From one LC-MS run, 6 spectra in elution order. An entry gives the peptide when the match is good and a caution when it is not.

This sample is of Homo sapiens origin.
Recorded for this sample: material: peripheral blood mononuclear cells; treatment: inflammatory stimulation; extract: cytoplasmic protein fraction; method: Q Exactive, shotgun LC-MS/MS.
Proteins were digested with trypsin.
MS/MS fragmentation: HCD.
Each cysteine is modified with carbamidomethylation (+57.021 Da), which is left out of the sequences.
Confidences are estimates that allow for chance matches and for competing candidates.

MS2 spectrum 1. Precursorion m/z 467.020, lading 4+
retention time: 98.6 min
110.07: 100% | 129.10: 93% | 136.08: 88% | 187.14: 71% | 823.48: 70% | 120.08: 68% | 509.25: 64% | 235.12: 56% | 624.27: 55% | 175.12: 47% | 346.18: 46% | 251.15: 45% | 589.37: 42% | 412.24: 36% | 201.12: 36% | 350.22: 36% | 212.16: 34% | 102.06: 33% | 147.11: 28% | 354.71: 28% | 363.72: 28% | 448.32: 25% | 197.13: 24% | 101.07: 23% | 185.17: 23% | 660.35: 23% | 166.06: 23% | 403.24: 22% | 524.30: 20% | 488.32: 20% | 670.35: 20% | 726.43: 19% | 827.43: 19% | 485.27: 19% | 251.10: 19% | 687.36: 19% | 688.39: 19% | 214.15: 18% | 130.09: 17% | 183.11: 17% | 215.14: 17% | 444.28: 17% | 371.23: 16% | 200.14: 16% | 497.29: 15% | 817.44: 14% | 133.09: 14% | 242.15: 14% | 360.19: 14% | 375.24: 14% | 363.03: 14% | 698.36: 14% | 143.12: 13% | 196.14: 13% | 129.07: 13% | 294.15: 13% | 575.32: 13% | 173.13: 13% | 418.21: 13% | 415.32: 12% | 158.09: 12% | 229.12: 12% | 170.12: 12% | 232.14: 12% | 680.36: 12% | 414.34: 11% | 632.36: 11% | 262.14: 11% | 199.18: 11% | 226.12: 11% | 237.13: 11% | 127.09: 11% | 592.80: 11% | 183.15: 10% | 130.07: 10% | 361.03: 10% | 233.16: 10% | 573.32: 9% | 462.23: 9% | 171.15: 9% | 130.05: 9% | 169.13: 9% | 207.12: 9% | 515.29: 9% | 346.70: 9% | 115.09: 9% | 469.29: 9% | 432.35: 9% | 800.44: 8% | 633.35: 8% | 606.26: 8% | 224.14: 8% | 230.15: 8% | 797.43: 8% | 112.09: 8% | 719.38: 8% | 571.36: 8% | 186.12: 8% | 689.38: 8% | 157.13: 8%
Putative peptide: KTTIENIQ(+0.98)LPHTLLSR (50%) or KTTIENIQLPHTLLSR with an M+1 precursor (45%)
Protein match: DNA replication licensing factor MCM4 (MCM4, P33991) | Protein's organism: Homo sapiens
Marked peaks (first sequence): 175.12 = y1, 375.24 = y3, 488.32 = y4, 589.37 = y5, 726.43 = y6, 363.72 = y6(2+), 823.48 = y7, 412.24 = y7(2+), 230.15 = b2, 444.28 = b4, 573.32 = b5, 687.36 = b6, 800.44 = b7, 689.38 = b12(2+), 158.09 = y1-NH3, 571.36 = y5-H2O, 354.71 = y6-H2O(2+), 403.24 = y7-H2O(2+), 524.30 = y9-H2O(2+), 670.35 = b6-NH3, 680.36 = b12-H2O(2+), 102.06 = imm. E, 110.07 = imm. H, 112.09 = imm. R-NH3

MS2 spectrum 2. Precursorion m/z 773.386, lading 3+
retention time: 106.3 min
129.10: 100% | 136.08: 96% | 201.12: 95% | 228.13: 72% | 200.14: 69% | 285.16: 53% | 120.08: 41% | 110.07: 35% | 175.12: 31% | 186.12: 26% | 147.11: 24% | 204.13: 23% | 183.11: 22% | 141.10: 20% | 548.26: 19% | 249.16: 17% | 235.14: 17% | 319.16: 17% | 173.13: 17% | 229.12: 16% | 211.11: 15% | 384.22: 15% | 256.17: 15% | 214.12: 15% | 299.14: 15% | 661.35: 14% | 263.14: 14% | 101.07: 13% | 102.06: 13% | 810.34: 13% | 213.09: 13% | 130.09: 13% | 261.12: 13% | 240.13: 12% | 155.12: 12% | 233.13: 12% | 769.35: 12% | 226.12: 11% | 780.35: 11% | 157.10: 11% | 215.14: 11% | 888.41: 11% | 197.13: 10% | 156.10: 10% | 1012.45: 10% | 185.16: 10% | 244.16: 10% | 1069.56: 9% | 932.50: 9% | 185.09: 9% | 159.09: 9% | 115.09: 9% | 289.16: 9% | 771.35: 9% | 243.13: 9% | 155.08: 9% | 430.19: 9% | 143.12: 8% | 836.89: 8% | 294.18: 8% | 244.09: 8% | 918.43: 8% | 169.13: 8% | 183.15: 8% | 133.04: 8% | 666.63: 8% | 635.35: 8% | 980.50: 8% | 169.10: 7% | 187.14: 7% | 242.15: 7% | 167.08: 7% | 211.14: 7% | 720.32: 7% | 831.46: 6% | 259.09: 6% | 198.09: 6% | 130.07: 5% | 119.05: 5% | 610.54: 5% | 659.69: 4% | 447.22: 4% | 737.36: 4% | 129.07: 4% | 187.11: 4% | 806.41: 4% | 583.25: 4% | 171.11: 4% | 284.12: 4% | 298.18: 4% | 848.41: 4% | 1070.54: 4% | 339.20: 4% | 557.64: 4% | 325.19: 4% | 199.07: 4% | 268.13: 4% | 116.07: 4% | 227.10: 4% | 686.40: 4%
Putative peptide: NLGVVYISCGDAHTAVLTQDGK (99%)
Formula: C99H160N28O34S | Protein match: Probable E3 ubiquitin-protein ligase HERC6 (HERC6, Q8IVU3) | Protein's organism: Homo sapiens
Marked peaks: 147.11 = y1, 204.13 = y2, 319.16 = y3, 447.22 = y4, 548.26 = y5, 661.35 = y6, 831.46 = y8, 932.50 = y9, 1069.56 = y10, 780.35 = y15(2+), 836.89 = y16(2+), 918.43 = y17(2+), 228.13 = b2, 285.16 = b3, 384.22 = b4, 129.10 = y1-H2O, 130.09 = y1-NH3, 186.12 = y2-H2O, 187.11 = y2-NH3, 430.19 = y4-NH3, 211.11 = b2-NH3, 268.13 = b3-NH3, 771.35 = b15-NH3(2+), 200.14 = a2, 244.09 = int GDA, 256.17 = int GVV, 101.07 = imm. Q, 110.07 = imm. H, 133.04 = imm. C(cam), 136.08 = imm. Y

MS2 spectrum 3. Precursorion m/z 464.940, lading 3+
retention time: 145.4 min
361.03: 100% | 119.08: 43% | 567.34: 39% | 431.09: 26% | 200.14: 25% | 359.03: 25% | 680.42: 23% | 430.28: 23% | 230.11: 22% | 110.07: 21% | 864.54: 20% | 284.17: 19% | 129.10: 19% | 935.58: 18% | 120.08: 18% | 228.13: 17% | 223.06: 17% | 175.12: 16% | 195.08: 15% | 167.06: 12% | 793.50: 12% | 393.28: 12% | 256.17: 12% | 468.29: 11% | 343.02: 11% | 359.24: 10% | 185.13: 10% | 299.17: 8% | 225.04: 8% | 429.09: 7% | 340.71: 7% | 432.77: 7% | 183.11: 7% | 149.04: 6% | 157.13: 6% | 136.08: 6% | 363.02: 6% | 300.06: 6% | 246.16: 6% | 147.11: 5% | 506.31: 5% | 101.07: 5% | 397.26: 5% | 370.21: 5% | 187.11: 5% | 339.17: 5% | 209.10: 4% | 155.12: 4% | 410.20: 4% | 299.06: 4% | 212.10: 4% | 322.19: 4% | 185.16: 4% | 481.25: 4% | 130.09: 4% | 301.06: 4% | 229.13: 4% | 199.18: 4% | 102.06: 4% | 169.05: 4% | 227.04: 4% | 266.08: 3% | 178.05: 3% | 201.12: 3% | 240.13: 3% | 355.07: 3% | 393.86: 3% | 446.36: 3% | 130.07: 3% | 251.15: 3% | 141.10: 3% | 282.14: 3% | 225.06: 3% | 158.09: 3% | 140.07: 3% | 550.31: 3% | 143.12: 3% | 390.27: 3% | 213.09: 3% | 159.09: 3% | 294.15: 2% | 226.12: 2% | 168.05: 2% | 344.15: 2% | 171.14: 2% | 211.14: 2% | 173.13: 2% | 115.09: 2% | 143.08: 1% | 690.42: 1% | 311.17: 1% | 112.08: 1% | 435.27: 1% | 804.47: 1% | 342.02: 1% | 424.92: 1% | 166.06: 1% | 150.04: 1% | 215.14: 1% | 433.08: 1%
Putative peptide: TQNLAALLHAIAR with an M+1 precursor (80%) or TQN(+0.98)LAALLHAIAR (5%)
The 1 Da shift has two readings: isotope or deamidation.
Protein match: Endoplasmic reticulum aminopeptidase 2 (ERAP2, Q6P179) | Protein's organism: Homo sapiens
Marked peaks (first sequence): 175.12 = y1, 246.16 = y2, 359.24 = y3, 430.28 = y4, 567.34 = y5, 284.17 = y5(2+), 680.42 = y6, 340.71 = y6(2+), 793.50 = y7, 397.26 = y7(2+), 864.54 = y8, 432.77 = y8(2+), 935.58 = y9, 468.29 = y9(2+), 230.11 = b2, 344.15 = b3, 158.09 = y1-NH3, 229.13 = y2-NH3, 550.31 = y5-NH3, 212.10 = b2-H2O, 213.09 = b2-NH3, 256.17 = int LAA, 299.17 = int NLA, 322.19 = int LHA, 370.21 = int NLAA, 435.27 = int ALLH, 101.07 = imm. Q, 110.07 = imm. H

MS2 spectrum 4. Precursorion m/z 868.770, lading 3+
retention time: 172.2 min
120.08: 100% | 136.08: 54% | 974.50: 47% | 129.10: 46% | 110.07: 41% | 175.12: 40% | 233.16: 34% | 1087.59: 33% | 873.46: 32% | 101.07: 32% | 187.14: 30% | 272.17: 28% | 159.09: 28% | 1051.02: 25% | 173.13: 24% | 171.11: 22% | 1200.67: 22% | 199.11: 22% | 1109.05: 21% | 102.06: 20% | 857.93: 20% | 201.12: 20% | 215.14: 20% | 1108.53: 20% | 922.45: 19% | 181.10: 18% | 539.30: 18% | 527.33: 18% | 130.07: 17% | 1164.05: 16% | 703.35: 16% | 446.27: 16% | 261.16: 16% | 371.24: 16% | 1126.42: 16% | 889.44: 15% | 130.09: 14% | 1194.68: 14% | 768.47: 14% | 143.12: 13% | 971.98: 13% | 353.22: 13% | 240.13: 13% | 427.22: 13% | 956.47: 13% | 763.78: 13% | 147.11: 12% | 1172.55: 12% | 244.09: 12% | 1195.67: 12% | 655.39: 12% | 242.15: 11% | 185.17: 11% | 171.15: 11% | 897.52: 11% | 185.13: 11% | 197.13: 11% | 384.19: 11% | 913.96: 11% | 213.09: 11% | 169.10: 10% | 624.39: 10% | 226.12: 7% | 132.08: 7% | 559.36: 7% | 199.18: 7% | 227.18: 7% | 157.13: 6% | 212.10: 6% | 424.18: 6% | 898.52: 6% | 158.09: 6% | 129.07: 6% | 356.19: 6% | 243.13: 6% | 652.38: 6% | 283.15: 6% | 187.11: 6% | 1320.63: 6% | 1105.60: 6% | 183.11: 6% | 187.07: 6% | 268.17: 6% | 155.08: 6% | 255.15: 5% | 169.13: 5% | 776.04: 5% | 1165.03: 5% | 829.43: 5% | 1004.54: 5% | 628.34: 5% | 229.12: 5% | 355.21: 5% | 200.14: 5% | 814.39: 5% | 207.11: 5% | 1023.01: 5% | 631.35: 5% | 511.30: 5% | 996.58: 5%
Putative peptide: FLQDGTVEGCLEQRLEENLPTR (90%)
Formula: C110H178N32O39S | Protein match: C2 domain-containing protein 5 (C2CD5, Q86YS7) | Protein's organism: Homo sapiens
Marked peaks: 175.12 = y1, 628.34 = y10(2+), 829.43 = y13(2+), 857.93 = y14(2+), 922.45 = y15(2+), 971.98 = y16(2+), 1051.02 = y18(2+), 1108.53 = y19(2+), 1172.55 = y20(2+), 261.16 = b2, 158.09 = y1-NH3, 355.21 = y3-H2O, 356.19 = y3-NH3, 1164.05 = y20-NH3(2+), 233.16 = a2, 101.07 = imm. Q, 102.06 = imm. E, 120.08 = imm. F

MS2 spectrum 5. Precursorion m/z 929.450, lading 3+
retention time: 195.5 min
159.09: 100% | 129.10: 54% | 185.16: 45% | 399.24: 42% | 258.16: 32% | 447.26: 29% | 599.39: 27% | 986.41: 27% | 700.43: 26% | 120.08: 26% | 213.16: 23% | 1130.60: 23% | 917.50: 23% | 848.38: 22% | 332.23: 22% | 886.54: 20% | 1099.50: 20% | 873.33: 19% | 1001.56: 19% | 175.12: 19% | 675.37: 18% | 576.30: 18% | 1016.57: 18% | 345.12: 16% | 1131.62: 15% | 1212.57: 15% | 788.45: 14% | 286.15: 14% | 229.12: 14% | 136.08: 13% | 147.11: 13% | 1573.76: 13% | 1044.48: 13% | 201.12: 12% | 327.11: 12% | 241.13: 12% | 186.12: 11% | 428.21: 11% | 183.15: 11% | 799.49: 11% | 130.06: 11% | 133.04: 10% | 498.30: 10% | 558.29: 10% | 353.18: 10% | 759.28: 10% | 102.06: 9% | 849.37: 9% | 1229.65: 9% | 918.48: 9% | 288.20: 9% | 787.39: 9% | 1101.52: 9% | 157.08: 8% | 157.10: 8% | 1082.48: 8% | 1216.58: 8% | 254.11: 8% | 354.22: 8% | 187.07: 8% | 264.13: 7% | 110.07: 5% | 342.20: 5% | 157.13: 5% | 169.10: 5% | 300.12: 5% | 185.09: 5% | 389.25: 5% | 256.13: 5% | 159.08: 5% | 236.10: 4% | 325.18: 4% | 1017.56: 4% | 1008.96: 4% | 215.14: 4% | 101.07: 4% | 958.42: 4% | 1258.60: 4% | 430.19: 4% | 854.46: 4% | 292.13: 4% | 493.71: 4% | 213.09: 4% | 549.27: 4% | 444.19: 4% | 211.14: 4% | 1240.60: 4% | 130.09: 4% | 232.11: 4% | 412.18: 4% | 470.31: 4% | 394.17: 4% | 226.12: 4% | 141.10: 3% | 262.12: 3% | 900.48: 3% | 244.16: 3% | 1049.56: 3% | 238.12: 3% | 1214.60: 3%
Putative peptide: AHCENFNLLLPSCVEDSVTPITLR with an M+1 precursor (90%)
Formula: C120H193N33O39S2 | Protein match: Integrin alpha-X (ITGAX, P20702) | Protein's organism: Homo sapiens
Marked peaks: 175.12 = y1, 288.20 = y2, 389.25 = y3, 599.39 = y5, 700.43 = y6, 799.49 = y7, 886.54 = y8, 1001.56 = y9, 1130.60 = y10, 1229.65 = y11, 1573.76 = y14, 787.39 = y14(2+), 900.48 = y16(2+), 759.28 = b6, 873.33 = b7, 986.41 = b8, 493.71 = b8(2+), 1099.50 = b9, 1212.57 = b10, 186.12 = y3-H2O(2+), 342.20 = y6-NH3(2+), 1082.48 = b9-NH3, 1240.60 = b22-H2O(2+), 327.11 = int PSC-H2O, 345.12 = int PSC, 444.19 = int PSCV, 102.06 = imm. E, 110.07 = imm. H, 120.08 = imm. F, 133.04 = imm. C(cam)

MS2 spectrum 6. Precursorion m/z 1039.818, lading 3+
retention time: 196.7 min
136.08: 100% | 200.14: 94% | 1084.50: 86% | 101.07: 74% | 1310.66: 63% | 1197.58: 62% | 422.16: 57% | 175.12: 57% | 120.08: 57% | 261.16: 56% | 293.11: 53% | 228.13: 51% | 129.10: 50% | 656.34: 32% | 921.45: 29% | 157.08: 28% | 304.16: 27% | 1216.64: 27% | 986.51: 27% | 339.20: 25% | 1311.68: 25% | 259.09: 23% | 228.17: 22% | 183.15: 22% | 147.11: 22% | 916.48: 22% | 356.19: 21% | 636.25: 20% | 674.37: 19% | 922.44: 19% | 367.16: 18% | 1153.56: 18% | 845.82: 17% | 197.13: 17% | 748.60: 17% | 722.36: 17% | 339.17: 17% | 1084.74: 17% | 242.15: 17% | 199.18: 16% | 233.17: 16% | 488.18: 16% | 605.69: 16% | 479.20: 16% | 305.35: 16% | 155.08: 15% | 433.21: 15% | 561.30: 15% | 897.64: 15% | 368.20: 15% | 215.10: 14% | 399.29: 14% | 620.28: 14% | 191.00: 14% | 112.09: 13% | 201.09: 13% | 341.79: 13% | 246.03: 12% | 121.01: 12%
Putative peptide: NLQDNFQEDPIQM(+15.99)SMIIYSCLKEER (65%) or NLQDNFQEDPIQMSM(+15.99)IIYSCLKEER (20%)
Positional isomers that this scan does not fully resolve.
Protein match: Signal transducer and activator of transcription 1-alpha/beta (STAT1, P42224) | Protein's organism: Homo sapiens
Marked peaks (first sequence): 175.12 = y1, 304.16 = y2, 433.21 = y3, 561.30 = y4, 674.37 = y5, 921.45 = y7, 1084.50 = y8, 1197.58 = y9, 1310.66 = y10, 228.13 = b2, 356.19 = b3, 339.17 = b3-NH3, 200.14 = a2, 242.15 = int LQ, 259.09 = int EE, 339.20 = int PIQ, 479.20 = int M(+15.99)SMI, 101.07 = imm. Q, 112.09 = imm. R-NH3, 120.08 = imm. F, 136.08 = imm. Y